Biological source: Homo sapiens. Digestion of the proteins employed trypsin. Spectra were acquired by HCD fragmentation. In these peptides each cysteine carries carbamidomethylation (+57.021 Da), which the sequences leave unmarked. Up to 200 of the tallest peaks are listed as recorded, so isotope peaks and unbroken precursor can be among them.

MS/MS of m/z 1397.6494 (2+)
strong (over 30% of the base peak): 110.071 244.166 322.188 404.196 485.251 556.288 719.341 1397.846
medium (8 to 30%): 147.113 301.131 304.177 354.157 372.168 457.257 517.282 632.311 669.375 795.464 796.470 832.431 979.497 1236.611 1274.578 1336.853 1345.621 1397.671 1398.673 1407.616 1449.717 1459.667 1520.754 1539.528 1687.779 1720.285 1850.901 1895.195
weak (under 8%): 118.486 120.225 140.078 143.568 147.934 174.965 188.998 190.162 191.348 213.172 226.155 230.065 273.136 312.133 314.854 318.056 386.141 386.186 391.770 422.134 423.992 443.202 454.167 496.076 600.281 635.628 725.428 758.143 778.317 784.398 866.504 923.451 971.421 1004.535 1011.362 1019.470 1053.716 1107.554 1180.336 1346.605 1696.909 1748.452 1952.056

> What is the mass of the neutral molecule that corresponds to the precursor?
Using (m/z − 1.00728) × 2, the mass is 2793.284 Da.

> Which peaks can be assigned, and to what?
- 147.113: y1 +K
- 244.166: y2 +P
- 404.196: y3 +C
- 517.282: y4 +I
- 632.311: y5 +D
- 719.341: y6 +S
- 832.431: y7 +I
- 979.497: y8 +F
- 1107.554: y9 +Q
- 1236.611: y10 +E
- 1449.717: y13 +GGV
- 1520.754: y14 +A
- 1850.901: y17 +CGL
- 322.188: b3 +AIH
- 485.251: b4 +Y
- 556.288: b5 +A
- 669.375: b6 +L
- 784.398: b7 +N(deam)
- 1274.578: b11
- 1345.621: b12 +A
- 1459.667: b14 +GG
- 1687.779: b16 +VE
- 226.155: y2-H2O
- 386.186: y3-H2O
- 304.177: b3-H2O
- 457.257: a4
- 273.136: internal HY-CO
- 301.131: internal HY
- 372.168: internal HYA
- 110.071: imm(H)

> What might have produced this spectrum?
#1 AIHYALN(deam)CCGLAGGVEQFISDICPK | 99%

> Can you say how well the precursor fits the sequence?
From the calculated m/z, 1397.6535, an error of -2.9 ppm follows.

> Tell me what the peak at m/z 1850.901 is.
m/z 1850.901 is labelled y17, which refers to the last 17 residues (CGLAGGVEQFISDICPK), charge 1+.